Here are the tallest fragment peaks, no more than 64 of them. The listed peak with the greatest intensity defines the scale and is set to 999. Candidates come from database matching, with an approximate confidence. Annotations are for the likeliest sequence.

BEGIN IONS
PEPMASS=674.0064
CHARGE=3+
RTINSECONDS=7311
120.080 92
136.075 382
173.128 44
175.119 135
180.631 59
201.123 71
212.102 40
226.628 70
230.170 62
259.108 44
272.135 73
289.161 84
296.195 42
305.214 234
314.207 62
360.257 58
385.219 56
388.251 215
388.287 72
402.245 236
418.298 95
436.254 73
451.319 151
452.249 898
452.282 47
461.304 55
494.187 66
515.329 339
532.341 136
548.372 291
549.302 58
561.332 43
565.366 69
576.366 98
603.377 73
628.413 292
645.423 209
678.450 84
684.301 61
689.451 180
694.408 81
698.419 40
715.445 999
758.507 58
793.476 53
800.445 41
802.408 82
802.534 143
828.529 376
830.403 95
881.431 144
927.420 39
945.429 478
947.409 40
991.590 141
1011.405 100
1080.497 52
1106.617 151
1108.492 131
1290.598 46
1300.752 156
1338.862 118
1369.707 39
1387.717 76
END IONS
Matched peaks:
ion	m/z
y1+	175.119
y2+	289.161
y3+	402.245
y4+	515.329
y5+	628.413
y6+	715.445
y7+	828.529
y8+	991.590
y9+	1106.617
b1+	436.254
b3+	684.301
y2-NH3+	272.135
y3-NH3+	385.219
y6-NH3+	698.419
b6-H2O+	1011.405
int. LSL-H2O	296.195
int. LSL	314.207
Y immonium	136.075
cleaved tag	305.214
Possible peptides:
1) (tmtpro)-MPC(triox)TEDYLSLILNR, probability 85%
Modified residues: a TMTpro tag on the N-terminus and trioxidation on C3
Chemical formula: C80[13C]7H143N19[15N]2O29S2
Mass error: -0.2 ppm
Share of listed intensity explained: 42%
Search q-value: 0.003
Source protein: Albumin (ALB, P02769)
Protein positions: 469-482
Order taken from the database: P2-C3, T4-E5

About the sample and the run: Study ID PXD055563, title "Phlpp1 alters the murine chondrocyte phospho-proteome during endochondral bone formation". In terms of species, the sample is from Mus musculus. Conditions of this sample: material: chondrocytes; extract: total protein (unenriched); fraction: 03. The sample was digested using trypsin. Tandem mass spectra were obtained on Orbitrap Fusion Lumos.